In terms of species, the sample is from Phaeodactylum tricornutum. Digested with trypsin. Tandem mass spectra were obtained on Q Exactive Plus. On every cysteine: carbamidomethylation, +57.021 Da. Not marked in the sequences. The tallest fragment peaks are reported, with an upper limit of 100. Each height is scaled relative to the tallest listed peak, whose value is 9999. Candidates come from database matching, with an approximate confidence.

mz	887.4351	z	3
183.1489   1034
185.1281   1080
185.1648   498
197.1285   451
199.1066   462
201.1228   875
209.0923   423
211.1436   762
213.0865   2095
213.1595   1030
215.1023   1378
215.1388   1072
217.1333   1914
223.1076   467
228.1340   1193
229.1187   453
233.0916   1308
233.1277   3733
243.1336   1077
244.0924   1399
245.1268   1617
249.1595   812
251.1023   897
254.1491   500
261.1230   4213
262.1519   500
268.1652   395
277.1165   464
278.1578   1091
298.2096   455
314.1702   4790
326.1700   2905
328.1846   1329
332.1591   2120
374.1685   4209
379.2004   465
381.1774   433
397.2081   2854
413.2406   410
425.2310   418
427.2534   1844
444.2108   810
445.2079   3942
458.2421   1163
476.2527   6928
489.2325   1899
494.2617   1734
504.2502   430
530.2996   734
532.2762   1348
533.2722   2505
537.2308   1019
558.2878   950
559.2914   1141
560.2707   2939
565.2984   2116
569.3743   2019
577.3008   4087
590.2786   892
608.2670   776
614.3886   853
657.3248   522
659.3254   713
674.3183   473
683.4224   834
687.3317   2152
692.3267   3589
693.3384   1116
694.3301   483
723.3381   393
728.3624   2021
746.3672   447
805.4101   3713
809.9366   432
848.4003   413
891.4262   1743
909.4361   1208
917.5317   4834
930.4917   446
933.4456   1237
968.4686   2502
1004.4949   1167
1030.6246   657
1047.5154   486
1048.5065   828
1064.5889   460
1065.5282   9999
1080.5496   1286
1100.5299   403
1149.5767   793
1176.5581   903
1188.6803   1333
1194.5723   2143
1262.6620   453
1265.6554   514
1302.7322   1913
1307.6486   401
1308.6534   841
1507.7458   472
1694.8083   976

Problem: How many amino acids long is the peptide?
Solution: Number of residues: 23.

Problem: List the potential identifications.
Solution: YSVPDLAYPFEALEPYIDTPTMK
Conf.: very high, 99%

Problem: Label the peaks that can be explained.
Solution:
  278.1578 y2
  379.2004 y3
  476.2527 y4
  577.3008 y5
  692.3267 y6
  805.4101 y7
  968.4686 y8
  1065.5282 y9
  533.2722 y9++
  1194.5723 y10
  1307.6486 y11
  1507.7458 y13
  251.1023 b2
  746.3672 b7
  909.4361 b8
  261.1230 y2-NH3
  458.2421 y4-H2O
  559.2914 y5-H2O
  560.2707 y5-NH3
  674.3183 y6-H2O
  1047.5154 y9-H2O
  1048.5065 y9-NH3
  1176.5581 y10-H2O
  233.0916 b2-H2O
  332.1591 b3-H2O
  657.3248 b6-H2O
  728.3624 b7-H2O
  891.4262 b8-H2O
  223.1076 a2
  185.1281 LA internal
  197.1285 VP internal
  199.1066 TP internal
  201.1228 DL-CO internal
  213.0865 PD internal
  215.1388 LE-CO internal
  217.1333 PF-CO internal
  229.1187 DL internal
  243.1336 LE internal
  245.1268 PF internal
  277.1165 FE internal
  314.1702 EAL internal
  326.1700 PDL internal
  374.1685 PFE internal
  397.2081 PDLA internal
  445.2079 PFEA internal
  489.2325 PYID internal
  537.2308 YPFE internal
  558.2878 PFEAL internal
  590.2786 PYIDT internal
  687.3317 PFEALE internal

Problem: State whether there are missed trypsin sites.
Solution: No missed sites.

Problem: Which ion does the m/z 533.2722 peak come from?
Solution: m/z 533.2722 = y9++; the last 9 residues (PYIDTPTMK), charge 2+.

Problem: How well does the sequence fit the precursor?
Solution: Theory gives m/z 887.4329; the error is then +2.5 ppm.